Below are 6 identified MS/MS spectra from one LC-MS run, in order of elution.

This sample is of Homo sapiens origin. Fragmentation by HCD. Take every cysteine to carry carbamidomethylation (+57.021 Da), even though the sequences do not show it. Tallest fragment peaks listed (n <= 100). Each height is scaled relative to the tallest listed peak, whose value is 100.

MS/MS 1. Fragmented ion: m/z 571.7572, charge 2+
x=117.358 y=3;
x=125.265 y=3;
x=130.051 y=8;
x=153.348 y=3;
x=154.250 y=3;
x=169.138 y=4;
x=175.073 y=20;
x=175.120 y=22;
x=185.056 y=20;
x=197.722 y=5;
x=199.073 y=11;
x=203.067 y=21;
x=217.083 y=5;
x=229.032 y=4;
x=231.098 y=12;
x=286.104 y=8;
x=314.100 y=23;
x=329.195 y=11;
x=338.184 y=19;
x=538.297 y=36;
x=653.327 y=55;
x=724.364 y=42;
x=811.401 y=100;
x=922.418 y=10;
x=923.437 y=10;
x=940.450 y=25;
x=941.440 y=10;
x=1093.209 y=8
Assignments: 175.12 -> y(1) +R, 338.18 -> y(2) +Y, 538.30 -> y(4) +SL, 653.33 -> y(5) +D, 724.36 -> y(6) +A, 811.40 -> y(7) +S, 940.45 -> y(8) +E, 203.07 -> b(2) +DS, 922.42 -> y(8)-H2O, 185.06 -> b(2)-H2O, 314.10 -> b(3)-H2O, 175.07 -> a(2), 199.07 -> int. SE-H2O, 217.08 -> int. SE
Ranked matches:
1) DSESADSLYR (confidence 99%)
Modified residues: none
Molecular formula: C46H71N13O21
Calculated monoisotopic mass: 1141.4887 Da
Taxon: Homo sapiens
Order not fixed by the main ion series: D1-S2, S7-L8

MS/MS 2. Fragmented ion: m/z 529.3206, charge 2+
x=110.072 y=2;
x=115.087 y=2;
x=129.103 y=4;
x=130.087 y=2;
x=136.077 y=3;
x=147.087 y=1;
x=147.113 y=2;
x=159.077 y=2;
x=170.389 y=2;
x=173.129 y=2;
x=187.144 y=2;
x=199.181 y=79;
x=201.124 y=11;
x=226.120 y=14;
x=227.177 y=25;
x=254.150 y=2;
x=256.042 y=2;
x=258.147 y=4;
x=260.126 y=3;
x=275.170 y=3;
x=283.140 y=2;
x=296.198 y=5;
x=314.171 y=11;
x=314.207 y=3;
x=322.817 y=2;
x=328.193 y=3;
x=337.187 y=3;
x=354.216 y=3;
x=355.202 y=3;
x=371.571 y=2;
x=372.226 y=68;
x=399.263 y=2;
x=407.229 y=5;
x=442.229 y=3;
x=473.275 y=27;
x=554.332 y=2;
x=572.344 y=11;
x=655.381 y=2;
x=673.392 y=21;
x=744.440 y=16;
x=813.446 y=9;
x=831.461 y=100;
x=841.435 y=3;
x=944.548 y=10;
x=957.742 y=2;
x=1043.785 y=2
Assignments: 147.11 -> y(1) +K, 275.17 -> y(2) +Q, 372.23 -> y(3) +P, 473.28 -> y(4) +T, 572.34 -> y(5) +V, 673.39 -> y(6) +T, 831.46 -> y(8) +SA, 944.55 -> y(9) +L, 227.18 -> b(2) +LL, 314.21 -> b(3) +S, 129.10 -> y(1)-H2O, 130.09 -> y(1)-NH3, 258.15 -> y(2)-NH3, 354.22 -> y(3)-H2O, 355.20 -> y(3)-NH3, 554.33 -> y(5)-H2O, 655.38 -> y(6)-H2O, 328.19 -> y(6)-H2O 2+, 813.45 -> y(8)-H2O, 407.23 -> y(8)-H2O 2+, 296.20 -> b(3)-H2O, 199.18 -> a(2), 159.08 -> int. SA, 173.13 -> int. LS-CO, 201.12 -> int. LS, 226.12 -> int. PQ, 260.13 -> int. SAT
Ranked matches:
1) LLSATVTPQK (confidence 99%)
Modified residues: none
Molecular formula: C47H84N12O15
Calculated monoisotopic mass: 1056.6179 Da
Taxon: Homo sapiens
Order not fixed by the main ion series: none

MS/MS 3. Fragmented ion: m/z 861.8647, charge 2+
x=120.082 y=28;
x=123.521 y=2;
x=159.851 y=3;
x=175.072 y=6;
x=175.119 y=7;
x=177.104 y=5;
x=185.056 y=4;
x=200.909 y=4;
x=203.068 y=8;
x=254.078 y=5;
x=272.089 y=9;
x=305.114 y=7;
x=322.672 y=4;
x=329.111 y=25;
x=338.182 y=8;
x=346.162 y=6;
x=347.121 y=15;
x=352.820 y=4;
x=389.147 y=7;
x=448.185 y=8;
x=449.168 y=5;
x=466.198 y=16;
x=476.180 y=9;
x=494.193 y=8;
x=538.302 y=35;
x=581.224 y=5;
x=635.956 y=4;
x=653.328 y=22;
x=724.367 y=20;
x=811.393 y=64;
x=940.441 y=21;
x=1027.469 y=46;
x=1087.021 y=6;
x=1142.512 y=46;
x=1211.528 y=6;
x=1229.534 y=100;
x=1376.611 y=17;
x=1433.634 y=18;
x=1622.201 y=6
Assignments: 175.12 -> y(1) +R, 338.18 -> y(2) +Y, 538.30 -> y(4) +SL, 653.33 -> y(5) +D, 724.37 -> y(6) +A, 811.39 -> y(7) +S, 940.44 -> y(8) +E, 1027.47 -> y(9) +S, 1142.51 -> y(10) +D, 1229.53 -> y(11) +S, 1376.61 -> y(12) +F, 1433.63 -> y(13) +G, 203.07 -> b(2) +DS, 347.12 -> b(4) +SG, 494.19 -> b(5) +F, 581.22 -> b(6) +S, 1211.53 -> y(11)-H2O, 185.06 -> b(2)-H2O, 272.09 -> b(3)-H2O, 329.11 -> b(4)-H2O, 476.18 -> b(5)-H2O, 175.07 -> a(2), 466.20 -> a(5), 120.08 -> immonium F
Ranked matches:
1) DSSGFSDSESADSLYR (confidence 99%)
Modified residues: none
Molecular formula: C70H103N19O32
Calculated monoisotopic mass: 1721.7017 Da
Taxon: Homo sapiens
Order not fixed by the main ion series: D1-S2, S13-L14

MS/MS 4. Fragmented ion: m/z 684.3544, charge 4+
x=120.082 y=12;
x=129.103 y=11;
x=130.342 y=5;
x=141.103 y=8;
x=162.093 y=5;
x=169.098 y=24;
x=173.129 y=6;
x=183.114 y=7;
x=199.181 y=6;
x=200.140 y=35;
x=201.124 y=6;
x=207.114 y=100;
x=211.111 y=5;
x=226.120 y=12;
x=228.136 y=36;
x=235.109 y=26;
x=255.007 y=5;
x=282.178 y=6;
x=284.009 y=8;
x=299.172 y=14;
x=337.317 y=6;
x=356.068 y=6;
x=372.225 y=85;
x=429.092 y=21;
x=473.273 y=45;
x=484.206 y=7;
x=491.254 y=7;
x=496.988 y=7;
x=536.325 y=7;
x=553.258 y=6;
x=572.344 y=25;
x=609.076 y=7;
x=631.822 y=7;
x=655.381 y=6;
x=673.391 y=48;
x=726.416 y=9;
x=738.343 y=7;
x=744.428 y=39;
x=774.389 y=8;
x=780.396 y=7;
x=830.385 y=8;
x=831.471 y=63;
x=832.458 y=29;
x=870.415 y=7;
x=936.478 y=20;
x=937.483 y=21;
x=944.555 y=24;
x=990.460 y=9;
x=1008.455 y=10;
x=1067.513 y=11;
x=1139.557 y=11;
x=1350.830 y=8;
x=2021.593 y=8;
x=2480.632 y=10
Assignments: 372.23 -> y(3) +PQK, 473.27 -> y(4) +T, 572.34 -> y(5) +V, 673.39 -> y(6) +T, 744.43 -> y(7) +A, 831.47 -> y(8) +S, 944.56 -> y(9) +L, 235.11 -> b(2) +SF, 1008.46 -> b(9), 553.26 -> b(10) 2+ +P, 129.10 -> y(1)-H2O, 228.14 -> y(4)-H2O 2+, 655.38 -> y(6)-H2O, 726.42 -> y(7)-H2O, 990.46 -> b(9)-H2O, 830.39 -> b(16)-H2O 2+, 207.11 -> a(2), 141.10 -> int. PA-CO, 169.10 -> int. PA, 173.13 -> int. LS-CO, 183.11 -> int. LS-H2O, 201.12 -> int. LS, 226.12 -> int. PQ, 120.08 -> immonium F
Ranked matches:
1) SFSDEKLNSPTDSTPALLSATVTPQK (confidence 90%)
Modified residues: none
Molecular formula: C118H192N30O44
Calculated monoisotopic mass: 2733.3709 Da
Taxon: Homo sapiens
Order not fixed by the main ion series: S1-F2, S3-S9, T11-L17, P24-K26

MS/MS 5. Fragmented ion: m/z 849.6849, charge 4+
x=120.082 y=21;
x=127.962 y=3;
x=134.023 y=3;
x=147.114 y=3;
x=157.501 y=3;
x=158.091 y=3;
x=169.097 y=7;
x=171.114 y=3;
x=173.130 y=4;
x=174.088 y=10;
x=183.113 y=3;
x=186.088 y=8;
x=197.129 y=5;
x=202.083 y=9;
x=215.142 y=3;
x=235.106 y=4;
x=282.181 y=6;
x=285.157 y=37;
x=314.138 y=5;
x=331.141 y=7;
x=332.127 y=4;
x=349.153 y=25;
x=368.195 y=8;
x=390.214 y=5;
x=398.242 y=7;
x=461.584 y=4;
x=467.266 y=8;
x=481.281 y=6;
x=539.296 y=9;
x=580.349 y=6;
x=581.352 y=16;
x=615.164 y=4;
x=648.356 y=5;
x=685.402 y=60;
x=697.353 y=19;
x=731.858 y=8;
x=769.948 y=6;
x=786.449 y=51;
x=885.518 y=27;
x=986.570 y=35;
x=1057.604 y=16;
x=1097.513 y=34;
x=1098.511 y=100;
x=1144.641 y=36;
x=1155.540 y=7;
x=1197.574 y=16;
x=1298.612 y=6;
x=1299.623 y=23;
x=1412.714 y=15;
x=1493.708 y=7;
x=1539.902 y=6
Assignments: 786.45 -> y(7), 885.52 -> y(8) +V, 986.57 -> y(9) +T, 1057.60 -> y(10) +A, 1144.64 -> y(11) +S, 481.28 -> y(14) 3+ +ALL, 769.95 -> y(15) 2+ +P, 648.36 -> y(19) 3+, 202.08 -> b(2) +NS, 349.15 -> b(3) +F, 1155.54 -> b(10), 331.14 -> b(3)-H2O, 332.13 -> b(3)-NH3, 174.09 -> a(2), 120.08 -> immonium F
Ranked matches:
1) NSFSFSDEKLNSPTDSTPALLSATVTPQ(deam)KAKL (confidence 90%)
Modified residues: deamidation on Q28
Molecular formula: C149H239N37O53
Calculated monoisotopic mass: 3394.7144 Da
Taxon: Homo sapiens
Order not fixed by the main ion series: N1-S2, S4-L10, N11-P13, T14-T17, A19-L21, T26-L32

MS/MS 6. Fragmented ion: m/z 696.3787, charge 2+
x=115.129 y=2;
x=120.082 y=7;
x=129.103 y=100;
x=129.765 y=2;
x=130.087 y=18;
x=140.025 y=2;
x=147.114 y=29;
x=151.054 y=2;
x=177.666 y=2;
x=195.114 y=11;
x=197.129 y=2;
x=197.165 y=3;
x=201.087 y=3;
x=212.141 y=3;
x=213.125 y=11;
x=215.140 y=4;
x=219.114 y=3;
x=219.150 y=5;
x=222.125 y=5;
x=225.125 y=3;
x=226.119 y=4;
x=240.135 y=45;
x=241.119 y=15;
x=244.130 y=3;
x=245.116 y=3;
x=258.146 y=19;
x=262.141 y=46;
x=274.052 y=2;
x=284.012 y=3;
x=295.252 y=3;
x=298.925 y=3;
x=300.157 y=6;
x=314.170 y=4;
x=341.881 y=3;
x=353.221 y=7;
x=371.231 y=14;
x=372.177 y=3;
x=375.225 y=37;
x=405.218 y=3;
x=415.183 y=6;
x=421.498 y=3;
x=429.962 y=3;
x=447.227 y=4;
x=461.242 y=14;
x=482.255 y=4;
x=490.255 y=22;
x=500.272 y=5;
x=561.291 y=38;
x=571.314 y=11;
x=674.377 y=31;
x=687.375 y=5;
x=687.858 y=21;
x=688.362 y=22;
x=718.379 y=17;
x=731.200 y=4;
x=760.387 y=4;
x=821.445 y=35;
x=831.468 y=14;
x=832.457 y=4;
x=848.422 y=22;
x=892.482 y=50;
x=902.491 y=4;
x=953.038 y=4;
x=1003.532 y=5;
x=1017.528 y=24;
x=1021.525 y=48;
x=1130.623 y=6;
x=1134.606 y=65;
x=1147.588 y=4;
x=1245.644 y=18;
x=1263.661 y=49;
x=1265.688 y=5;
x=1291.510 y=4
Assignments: 147.11 -> y(1) +K, 262.14 -> y(2) +D, 375.23 -> y(3) +L, 490.26 -> y(4) +D, 561.29 -> y(5) +A, 674.38 -> y(6) +I, 821.45 -> y(7) +F, 892.48 -> y(8) +A, 1021.53 -> y(9) +E, 1134.61 -> y(10) +L, 1263.66 -> y(11) +E, 258.15 -> b(2) +KE, 371.23 -> b(3) +L, 500.27 -> b(4) +E, 571.31 -> b(5) +A, 718.38 -> b(6) +F, 831.47 -> b(7) +I, 1017.53 -> b(9) +AD, 1130.62 -> b(10) +L, 1245.64 -> b(11) +D, 129.10 -> y(1)-H2O, 130.09 -> y(1)-NH3, 244.13 -> y(2)-H2O, 245.12 -> y(2)-NH3, 240.14 -> b(2)-H2O, 241.12 -> b(2)-NH3, 353.22 -> b(3)-H2O, 687.38 -> parent-H2O 2+, 687.86 -> parent-NH3 2+, 201.09 -> int. EA, 219.11 -> int. AF, 300.16 -> int. IAD, 314.17 -> int. LEA, 372.18 -> int. ELE, 415.18 -> int. ADLD, 447.23 -> int. FIAD, 461.24 -> int. LEAF, 120.08 -> immonium F, 688.36 -> parent-NH3 2+ 13C
Ranked matches:
1) KELEAFIADLDK (confidence 99%)
Modified residues: none
Molecular formula: C63H102N14O21
Calculated monoisotopic mass: 1390.7344 Da
Taxon: Homo sapiens
Order not fixed by the main ion series: none